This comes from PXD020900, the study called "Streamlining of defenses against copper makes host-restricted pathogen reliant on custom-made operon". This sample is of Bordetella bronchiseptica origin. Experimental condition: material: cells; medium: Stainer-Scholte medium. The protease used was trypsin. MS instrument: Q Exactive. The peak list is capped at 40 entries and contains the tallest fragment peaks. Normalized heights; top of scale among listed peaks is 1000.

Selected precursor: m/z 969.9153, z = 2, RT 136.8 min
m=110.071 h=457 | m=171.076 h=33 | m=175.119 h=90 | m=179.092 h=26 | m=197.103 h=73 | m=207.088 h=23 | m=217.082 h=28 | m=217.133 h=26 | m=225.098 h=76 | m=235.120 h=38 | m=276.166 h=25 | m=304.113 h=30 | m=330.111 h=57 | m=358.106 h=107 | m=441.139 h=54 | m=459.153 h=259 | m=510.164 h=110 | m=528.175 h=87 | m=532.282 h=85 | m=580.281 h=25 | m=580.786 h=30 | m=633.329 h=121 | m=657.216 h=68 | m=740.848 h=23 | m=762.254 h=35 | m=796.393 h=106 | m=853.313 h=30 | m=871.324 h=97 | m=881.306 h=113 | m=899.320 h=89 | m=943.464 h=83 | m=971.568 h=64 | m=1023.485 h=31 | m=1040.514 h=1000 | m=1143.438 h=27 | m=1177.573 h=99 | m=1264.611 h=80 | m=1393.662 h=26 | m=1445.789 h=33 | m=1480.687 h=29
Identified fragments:
y1 +R: 175.119
y2 +T: 276.166
y5 +GAQ: 532.282
y6 +T: 633.329
y7 +Y: 796.393
y8 +F: 943.464
y9 +P: 1040.514
y10 +H: 1177.573
y11 +S: 1264.611
y13 +SE: 1480.687
y13++: 740.848
b3 +C(pyrocam)DV: 358.106
b4 +T: 459.153
b7 +SES: 762.254
b8 +H: 899.320
b10 +PF: 1143.438
y9-NH3: 1023.485
y10-H2O++: 580.281
b4-H2O: 441.139
b5-H2O: 528.175
b6-H2O: 657.216
b8-H2O: 881.306
a3: 330.111
a8: 871.324
int(SH-CO): 197.103
int(SH-H2O): 207.088
int(SE): 217.082
int(SH): 225.098
int(HP): 235.120
int(SES): 304.113
imm. H: 110.071
y10-H2O++ isotope: 580.786
Top hit: C(pyrocam)DVTSESHPFYTGAQTR, probability 0.70
Precursor neutral mass: 1937.816 Da